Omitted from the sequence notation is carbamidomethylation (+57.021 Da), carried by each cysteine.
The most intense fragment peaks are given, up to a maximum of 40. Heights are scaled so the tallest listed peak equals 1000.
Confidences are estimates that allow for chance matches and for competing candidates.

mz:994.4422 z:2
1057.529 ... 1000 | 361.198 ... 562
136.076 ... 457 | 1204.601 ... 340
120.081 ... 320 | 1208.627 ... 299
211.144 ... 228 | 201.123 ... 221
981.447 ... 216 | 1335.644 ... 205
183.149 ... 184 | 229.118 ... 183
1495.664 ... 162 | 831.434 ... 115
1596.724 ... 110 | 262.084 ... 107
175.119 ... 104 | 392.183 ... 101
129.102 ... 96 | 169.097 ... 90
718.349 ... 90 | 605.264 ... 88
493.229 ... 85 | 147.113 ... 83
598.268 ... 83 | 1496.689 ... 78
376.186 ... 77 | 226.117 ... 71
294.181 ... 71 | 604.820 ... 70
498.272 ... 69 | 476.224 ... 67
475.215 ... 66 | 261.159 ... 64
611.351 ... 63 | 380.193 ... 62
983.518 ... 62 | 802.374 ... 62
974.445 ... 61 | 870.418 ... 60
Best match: DLYTCMFPELIEDWR
Match confidence: very likely
Mods: only the fixed ones
Theoretical neutral mass: 1986.8856 Da
Mass error: -7.9 ppm
Bond coverage: 12 of 14
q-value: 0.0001
Source protein: Sialate O-acetylesterase (Siae, P70665)
Observed mass: 1986.870 Da
Stretches of unproven order: D1-L2, P8-E9
Peak assignments:
* 120.081 = immonium F
* 136.076 = immonium Y
* 175.119 = y1
* 201.123 = a2
* 229.118 = b2
* 262.084 = internal TC
* 361.198 = y2
* 392.183 = b3
* 475.215 = b4-H2O
* 476.224 = y3
* 493.229 = b4
* 605.264 = y4
* 718.349 = y5
* 831.434 = y6
* 1057.529 = y8
* 1204.601 = y9
* 1335.644 = y10
* 1495.664 = y11
* 1596.724 = y12

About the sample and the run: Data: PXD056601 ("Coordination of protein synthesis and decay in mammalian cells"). In terms of species, the sample is from Mus musculus. FASP digestion (TCEP reduction, iodoacetamide alkylation, trypsin/LysC), C18 StageTip desalting; nanoLC on 50 cm C18 column, 150 min gradient, Orbitrap Exploris 480, data-dependent HCD acquisition, label-free quantification. Peptides were produced with trypsin as the protease. Measured on Orbitrap Exploris 480 (HCD).